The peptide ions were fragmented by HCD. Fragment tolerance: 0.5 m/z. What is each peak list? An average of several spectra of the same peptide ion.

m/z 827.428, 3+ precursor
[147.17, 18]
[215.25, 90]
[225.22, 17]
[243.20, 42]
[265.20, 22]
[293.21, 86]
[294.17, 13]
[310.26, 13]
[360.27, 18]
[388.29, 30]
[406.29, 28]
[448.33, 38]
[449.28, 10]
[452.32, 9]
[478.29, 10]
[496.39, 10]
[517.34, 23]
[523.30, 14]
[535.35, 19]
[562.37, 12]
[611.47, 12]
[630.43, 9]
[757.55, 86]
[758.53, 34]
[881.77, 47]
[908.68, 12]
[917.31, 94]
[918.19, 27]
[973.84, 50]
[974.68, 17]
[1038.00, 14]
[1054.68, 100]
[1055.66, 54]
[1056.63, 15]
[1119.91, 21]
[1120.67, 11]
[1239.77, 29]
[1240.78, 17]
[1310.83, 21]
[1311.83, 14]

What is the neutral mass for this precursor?
2479.262 Da, which is the difference m/z − 1.00728 multiplied by 3.

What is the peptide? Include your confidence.
- ELYEIASSNYAGKPTVPVLWDK, high

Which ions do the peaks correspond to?
147.17: y1 | 448.33: y3 | 757.55: y6 | 1054.68: y9 | 1239.77: y11 | 1310.83: y12 | 881.77: y16^2 | 917.31: y17^2 | 973.84: y18^2 | 1038.00: y19^2 | 1119.91: y20^2 | 243.20: b2 | 406.29: b3 | 535.35: b4 | 360.27: b6^2 | 611.47: y11-H2O^2 | 225.22: b2-H2O | 388.29: b3-H2O | 517.34: b4-H2O | 630.43: b5-H2O | 215.25: a2 | 449.28: y3 M+1 | 758.53: y6 M+1 | 1055.66: y9 M+1 | 1240.78: y11 M+1 | 1311.83: y12 M+1